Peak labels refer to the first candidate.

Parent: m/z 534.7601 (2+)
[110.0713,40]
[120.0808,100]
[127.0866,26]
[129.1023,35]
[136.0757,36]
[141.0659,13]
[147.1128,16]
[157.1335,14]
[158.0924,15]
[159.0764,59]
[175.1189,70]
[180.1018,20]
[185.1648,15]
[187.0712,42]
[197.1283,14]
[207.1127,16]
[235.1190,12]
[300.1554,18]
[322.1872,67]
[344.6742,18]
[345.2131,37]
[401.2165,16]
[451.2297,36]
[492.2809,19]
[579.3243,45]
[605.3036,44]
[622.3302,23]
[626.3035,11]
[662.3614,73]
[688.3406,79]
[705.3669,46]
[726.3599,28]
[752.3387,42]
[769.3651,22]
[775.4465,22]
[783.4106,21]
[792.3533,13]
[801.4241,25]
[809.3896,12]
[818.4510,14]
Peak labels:
mz,ion
120.0808,imm F
158.0924,y1-NH3
159.0764,a2
175.1189,y1
187.0712,b2
300.1554,b3
322.1872,y2
451.2297,y3
605.3036,y4-NH3
622.3302,y4
705.3669,y5-CH4SO
752.3387,y5-NH3
769.3651,y5
818.4510,y6-CH4SO
Peptide: DAIM(+15.99)K(+43.01)EFR (prob. 0.90)
Modifications: oxidation on M4 and carbamylation on K5
Chemical formula: C45H73N13O15S
Monoisotopic mass: 1067.5070 Da
Precursor mass error: -1.2 ppm
Bonds covered: 6 of 7
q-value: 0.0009
Protein's organism: Scylla paramamosain
Observed mass: 1067.506 Da

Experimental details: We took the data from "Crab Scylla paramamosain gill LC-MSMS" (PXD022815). Organism: Scylla paramamosain. Peptides were produced with trypsin as the protease. Data were collected with HCD fragmentation on Orbitrap Fusion Lumos.